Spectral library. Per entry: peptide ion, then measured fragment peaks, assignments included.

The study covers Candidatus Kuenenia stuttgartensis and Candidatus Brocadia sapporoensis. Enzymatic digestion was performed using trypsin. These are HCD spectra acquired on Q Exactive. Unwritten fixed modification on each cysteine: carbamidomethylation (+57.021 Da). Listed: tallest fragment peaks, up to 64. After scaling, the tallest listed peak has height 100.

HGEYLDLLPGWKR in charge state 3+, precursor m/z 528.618
856.459=8
828.391=24 <b7>
810.385=4 <b7-H2O>
800.397=12 <a7>
783.369=2
756.455=5 <y6>
743.375=6
715.307=59 <b6>
697.295=5 <b6-H2O>
643.370=100 <y5>
641.356=3
626.345=9 <y5-NH3>
625.361=2
600.280=9 <b5>
572.287=2 <a5>
557.294=2
546.317=24 <y4>
489.295=6 <y3>
487.271=2
487.196=14 <b4>
486.285=2
472.271=2 <y3-NH3>
469.257=3 <internal-PGWK>
459.201=3 <a4>
426.211=2
392.184=3 <internal-YLD>
350.136=3 <internal-GEY>
341.162=5 <internal-PGW>
324.131=8 <b3>
322.188=37 <y5^2>
315.182=2 <internal-WK>
314.174=2
306.121=5 <b3-H2O>
303.215=4 <y2>
300.643=2 <b5^2>
298.156=3
296.198=3
286.188=4 <y2-NH3>
281.052=3
251.152=2
249.079=4
229.119=4 <internal-LD>
221.130=2
215.140=3
201.124=11 <internal-LD-CO>
199.181=4
197.130=3
195.089=10 <b2>
187.145=3
175.120=27 <y1>
173.129=22
159.092=12 <imm. W>
158.093=2 <y1-NH3>
155.082=5 <internal-PG>
147.113=3
136.076=8 <imm. Y>
134.994=4
130.087=2
129.103=14
127.087=2 <internal-PG-CO>
120.081=5
118.999=2
111.045=6
110.072=18 <imm. H>
Certainty: firm, 99%

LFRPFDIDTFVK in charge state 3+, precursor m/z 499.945
1210.628=3
1139.556=9
1111.562=7
992.484=10
974.477=6
891.440=14
776.412=48 <b6>
744.371=5
735.427=6
722.411=6 <y6>
704.426=6
692.870=10 <y11^2>
688.388=6
663.327=23
633.390=3
619.333=4 <y10^2>
609.327=19 <y5>
591.323=3
579.334=4
520.305=4
516.256=9 <internal-RPFD>
494.299=16 <y4>
472.167=5
455.139=4
417.262=12 <b3>
404.253=3
393.251=8 <y3>
364.152=8 <internal-DTF>
360.157=9 <internal-PFD>
355.199=5
346.141=16 <internal-DTF-H2O>
327.204=8
317.699=4
317.193=7
310.141=5
304.178=9 <internal-FR>
302.221=4
287.152=17
261.160=3 <b2>
249.124=11 <internal-TF>
246.182=26 <y2>
245.129=3 <internal-PF>
242.114=8
235.109=10
233.166=18 <a2>
229.119=4 <internal-DI>
228.171=4 <y2-H2O>
221.129=8 <internal-TF-CO>
219.150=4
217.134=4 <internal-PF-CO>
217.082=5 <internal-DT>
201.124=7 <internal-DI-CO>
199.072=3 <internal-DT-H2O>
195.114=21
167.119=14
159.092=58
147.113=48 <y1>
136.076=3
132.081=4
130.087=30 <y1-NH3>
130.066=6
129.103=29 <y1-H2O>
120.082=100 <imm. F>
110.097=7
Certainty: firm, 99%

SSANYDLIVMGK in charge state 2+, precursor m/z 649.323
1071.463=19
956.439=8
938.504=4 <y8>
828.376=4
775.443=9 <y7>
714.332=5
660.416=7 <y6>
551.269=9
547.332=6 <y5>
521.199=4
470.114=5
469.160=3
441.276=4 <internal-DLIV>
434.245=20 <y4>
393.141=4 <internal-NYD>
392.183=6 <internal-YDL>
359.267=5
358.137=4
356.075=4
342.204=10 <internal-DLI>
335.176=26 <y3>
306.094=4
278.117=6
272.172=4
250.120=6
246.182=7
244.093=7
230.114=3
229.119=6
228.099=15 <b3-H2O>
227.176=14
215.140=5
204.135=25 <y2>
201.124=8
199.181=100
187.145=5
186.124=5 <y2-H2O>
186.088=9
185.165=4
183.113=4
183.077=4
175.120=9
175.072=15 <b2>
173.057=4
165.016=5
160.080=8
159.077=5
157.134=5
157.061=18 <b2-H2O>
147.113=21 <y1>
147.077=19 <a2>
141.103=4
141.066=5
136.076=26 <imm. Y>
131.082=5
130.087=12 <y1-NH3>
129.103=31 <y1-H2O>
129.066=9
123.081=5
120.082=13
110.072=13
104.054=10 <imm. M>
102.056=10
101.072=8
Certainty: good, 90%

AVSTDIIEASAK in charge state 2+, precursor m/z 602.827
1034.545=13 <y10>
956.519=5
947.507=4 <y9>
846.461=10 <y8>
842.484=4
731.437=9 <y7>
656.336=4
642.361=7
618.350=15 <y6>
529.281=4
505.265=14 <y5>
417.199=6 <internal-STDI>
407.231=4
400.232=12
389.208=3
383.204=5
376.221=15 <y4>
305.183=11 <y3>
304.115=10 <internal-STD>
286.104=7 <internal-STD-H2O>
258.146=6 <b3>
249.088=12
243.134=5 <internal-IE>
240.135=4 <b3-H2O>
232.061=6
226.120=4
218.151=6 <y2>
215.140=6 <internal-IE-CO>
207.114=6
201.124=6 <y2-NH3>
200.140=4 <y2-H2O>
199.181=5
197.130=4
189.088=6 <internal-ST>
187.145=21
185.165=4
185.129=8
175.120=16
173.129=5
171.114=35 <b2>
171.077=7 <internal-ST-H2O>
161.093=5 <internal-ST-CO>
159.114=3
157.134=9
152.071=5
147.113=20 <y1>
143.119=100 <a2>
143.082=5
141.103=4
136.076=34
134.994=4
130.087=11 <y1-NH3>
129.103=42 <y1-H2O>
120.082=14
116.071=5
110.072=20
104.054=4
102.056=8 <imm. E>
101.072=7
87.056=5
86.097=72 <imm. L/I>
85.012=5
84.082=27 <imm. K-NH3>
84.045=7 <imm. E-H2O>
Certainty: firm, 99%

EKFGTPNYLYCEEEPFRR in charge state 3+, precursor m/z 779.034
1381.627=10 <y10-NH3>
1268.557=15 <y9-NH3>
1198.495=8
1122.533=8
1105.483=7 <y8-NH3>
1101.464=13
1099.438=42
1040.996=15
1039.477=63 <y16^2>
1030.478=8 <y16-H2O^2>
1018.473=7
965.946=55 <y15^2>
957.441=8 <y15-NH3^2>
956.959=7 <y15-H2O^2>
937.936=8
937.450=12 <b8>
886.909=100 <y13^2>
882.420=8
878.905=7
878.414=8 <y13-NH3^2>
838.382=8 <y12^2>
781.368=9 <y11^2>
774.428=6
761.432=10
735.344=31
707.348=17
704.393=7 <y5>
699.839=9 <y10^2>
575.344=17 <y4>
558.326=14 <y4-NH3>
488.255=7 <internal-PNYL>
444.228=8 <b4-H2O>
405.215=21 <b3>
387.206=11 <b3-H2O>
375.167=21 <internal-PNY>
369.197=14
358.161=27
341.185=7
304.167=11
288.177=7 <y4^2>
272.170=8
258.147=14 <b2>
244.095=7
242.152=8
240.135=78 <b2-H2O>
230.116=7
229.120=31
228.135=18
222.124=28
215.141=10
213.088=8
212.104=19 <internal-PN>
204.136=7
201.124=56
197.130=7
195.114=8
187.072=8
185.129=11
183.114=6
175.120=60 <y1>
173.129=7
171.114=8
169.099=7
167.083=6
Certainty: firm, 99%